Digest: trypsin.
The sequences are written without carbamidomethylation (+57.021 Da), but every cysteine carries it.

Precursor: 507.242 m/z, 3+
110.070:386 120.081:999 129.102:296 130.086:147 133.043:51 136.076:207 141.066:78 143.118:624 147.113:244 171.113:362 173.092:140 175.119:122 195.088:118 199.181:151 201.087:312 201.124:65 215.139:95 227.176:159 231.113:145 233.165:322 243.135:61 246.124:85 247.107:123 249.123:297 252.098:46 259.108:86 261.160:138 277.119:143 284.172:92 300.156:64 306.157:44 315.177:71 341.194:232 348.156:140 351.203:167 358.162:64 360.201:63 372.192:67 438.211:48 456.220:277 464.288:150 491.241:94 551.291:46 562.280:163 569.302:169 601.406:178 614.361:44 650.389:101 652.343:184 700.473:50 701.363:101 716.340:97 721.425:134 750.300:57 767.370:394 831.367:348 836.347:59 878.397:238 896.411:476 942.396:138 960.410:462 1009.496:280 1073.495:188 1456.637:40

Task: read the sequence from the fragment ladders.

The precursor m/z of 507.242 at charge 3+ translates to a neutral mass of 1518.704 Da.

Start at 19.018 (water plus a proton) and follow the y series from the C-terminus:
y1 147.113: +128.095 = K
y2 284.172: +137.059 = H
y3 341.194: +57.022 = G
y4 456.220: +115.026 = D
y5 569.302: +113.082 = L/I
y6 716.340: +147.038 = M(+15.99)
y7 831.367: +115.027 = D
y8 960.410: +129.043 = E
y9 1073.495: +113.085 = L/I
What is left from the last y ion to MH+: 446.22 = a gap, left open

b series, N-terminal residue first, counted from a proton (1.007):
b2 171.113: +170.106 = a gap (could be A + V, or G + L/I, in either order)
b3 300.156: +129.043 = E

Given the precursor mass, the b ion at 300.156 and the y ion at 1073.495 break bonds that are 147.07 apart: F

So far the sequence reads {170.106}EFLEDM(+15.99)LDGHK, with masses in place of the unread parts. Each L may be isoleucine.

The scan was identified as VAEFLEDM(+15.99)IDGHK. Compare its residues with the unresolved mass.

170.106 = VA (calculated 170.106)
Calculated mass 1518.702 Da; observed 1518.704 Da.

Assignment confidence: 0.99
Explained peaks: imm H (110.07) | imm F (120.08) | y1-H2O (129.10) | y1-NH3 (130.09) | a2 (143.12) | y1 (147.11) | b2 (171.11) | int. AE-CO (173.09) | int. GH (195.09) | int. AE (201.09) | int. LE-CO (215.14) | int. FL-CO (233.17) | int. LE (243.14) | int. EF-CO (249.12) | int. EF-H2O (259.11) | int. FL (261.16) | int. EF (277.12) | y2 (284.17) | b3 (300.16) | y3 (341.19) | int. AEF (348.16) | int. LED (358.16) | y4-H2O (438.21) | y4 (456.22) | y5-H2O (551.29) | y5 (569.30) | y6-CH4SO (652.34) | y6 (716.34) | y7-CH4SO (767.37) | y7 (831.37) | y8-CH4SO (896.41) | y8-H2O (942.40) | y8 (960.41) | y9-CH4SO (1009.50) | y9 (1073.50)
Looks chimeric with: ILIVGGGAGGCAMANR (3+), giving y1 (175.12) | b2 (227.18) | y3 (360.20) | y4 (491.24) | y5 (562.28) | y8 (836.35)